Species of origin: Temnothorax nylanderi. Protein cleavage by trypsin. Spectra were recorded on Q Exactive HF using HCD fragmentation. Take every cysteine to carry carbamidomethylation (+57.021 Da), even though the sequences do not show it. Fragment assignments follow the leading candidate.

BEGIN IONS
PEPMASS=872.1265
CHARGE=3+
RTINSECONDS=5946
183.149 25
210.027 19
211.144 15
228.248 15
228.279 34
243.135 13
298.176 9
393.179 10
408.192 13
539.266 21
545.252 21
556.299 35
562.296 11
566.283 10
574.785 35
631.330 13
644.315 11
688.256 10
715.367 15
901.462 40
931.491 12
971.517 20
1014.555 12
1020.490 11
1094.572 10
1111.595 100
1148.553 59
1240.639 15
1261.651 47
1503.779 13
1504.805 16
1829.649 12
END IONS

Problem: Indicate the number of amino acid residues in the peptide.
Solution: A total of 24 residues.

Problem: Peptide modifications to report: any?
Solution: None to report.

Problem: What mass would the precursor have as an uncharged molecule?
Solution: Using (m/z − 1.00728) × 3, the mass is 2613.358 Da.

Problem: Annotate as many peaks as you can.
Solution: y3 = 408.192; y4 = 545.252; y5 = 644.315; y6 = 715.367; y8 = 901.462; y9 = 1014.555; y10 = 1111.595; y10²⁺ = 556.299; y11 = 1240.639; b2 = 211.144; b5 = 562.296; b9 = 1020.490; b10²⁺ = 539.266; b11 = 1148.553; b11²⁺ = 574.785; b12 = 1261.651; b12²⁺ = 631.330; b14 = 1503.779; y10-NH3 = 1094.572; a2 = 183.149; a3 = 298.176; int(LE) = 243.135

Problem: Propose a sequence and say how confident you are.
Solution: LPDHVSLEEGALLEPLSVAVHTCK
Confidence: 99%
Other possibilities: none found

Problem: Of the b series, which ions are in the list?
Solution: b2, b5, b9, b10, b11, b12 and b14.

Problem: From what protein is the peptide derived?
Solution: Sorbitol dehydrogenase (LOC112460982, A0A6J1QHD1, Temnothorax curvispinosus), residues 22 to 45 (other genes whose proteins hold it: 1).